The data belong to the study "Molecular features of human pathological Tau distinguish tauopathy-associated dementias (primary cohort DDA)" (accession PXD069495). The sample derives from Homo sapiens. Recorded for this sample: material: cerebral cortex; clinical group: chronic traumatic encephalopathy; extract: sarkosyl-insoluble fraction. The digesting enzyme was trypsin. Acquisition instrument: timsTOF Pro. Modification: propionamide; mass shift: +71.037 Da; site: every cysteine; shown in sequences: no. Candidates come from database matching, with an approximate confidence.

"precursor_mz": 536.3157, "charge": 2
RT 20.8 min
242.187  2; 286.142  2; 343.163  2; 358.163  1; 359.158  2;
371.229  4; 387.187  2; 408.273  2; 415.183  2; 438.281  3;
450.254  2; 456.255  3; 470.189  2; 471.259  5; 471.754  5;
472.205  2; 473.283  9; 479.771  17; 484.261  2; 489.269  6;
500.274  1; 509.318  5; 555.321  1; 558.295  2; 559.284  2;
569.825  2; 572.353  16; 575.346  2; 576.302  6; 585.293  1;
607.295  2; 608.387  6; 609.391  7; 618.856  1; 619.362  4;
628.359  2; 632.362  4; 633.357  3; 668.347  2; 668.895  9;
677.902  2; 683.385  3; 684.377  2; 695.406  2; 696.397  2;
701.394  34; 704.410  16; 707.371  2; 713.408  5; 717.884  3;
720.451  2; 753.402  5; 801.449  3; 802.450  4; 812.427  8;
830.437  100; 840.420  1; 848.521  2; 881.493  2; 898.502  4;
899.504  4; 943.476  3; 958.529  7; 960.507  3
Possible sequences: {"LKEEVNIAR": "near certain"}
Elemental formula: C46H82N14O15 | Monoisotopic mass: 1070.6084 Da | Precursor error: +7.9 ppm | From protein: Neuronal-specific septin-3 (SEPTIN3, Q9UH03) | Protein positions: 154-162 | Measured neutral mass: 1070.617 Da | Cleavage: one end was not made by the enzyme
Assignments: y7 at 830.437 | y6 at 701.394 | y8++ at 479.771 | y5 at 572.353 | y4 at 473.283 | y7-H2O at 812.427 | y8 at 958.529 | y8-NH3++ at 471.259 | b3 at 371.229 | y6-H2O at 683.385 | y4-NH3 at 456.255 | int(EEVN) at 472.205 | b2 at 242.187 | int(KEE) at 387.187 | int(EVN) at 343.163 | int(EEV) at 358.163 | b4 at 500.274 | y5-NH3 at 555.321